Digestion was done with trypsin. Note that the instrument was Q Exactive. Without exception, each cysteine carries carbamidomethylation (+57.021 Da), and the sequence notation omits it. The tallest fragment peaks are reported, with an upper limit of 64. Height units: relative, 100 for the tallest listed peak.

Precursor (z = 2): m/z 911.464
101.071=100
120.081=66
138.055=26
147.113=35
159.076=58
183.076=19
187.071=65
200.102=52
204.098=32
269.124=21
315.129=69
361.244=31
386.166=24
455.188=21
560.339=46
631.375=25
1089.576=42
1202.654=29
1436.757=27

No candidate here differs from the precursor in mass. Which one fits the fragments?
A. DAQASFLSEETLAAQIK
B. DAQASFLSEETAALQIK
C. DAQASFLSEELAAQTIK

Candidate C. b and y ions matched in the spectrum: 7 for A, 7 for B and 10 for C.

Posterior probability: 99%
Ions assigned:
147.113,y1+
361.244,y3+
560.339,y5+
631.375,y6+
1089.576,y10+
1202.654,y11+
1436.757,y13+
187.071,b2+
315.129,b3+
386.166,b4+
455.188,b5-H2O+
159.076,a2+
200.102,internal AQ
101.071,Imm-Q
120.081,Imm-F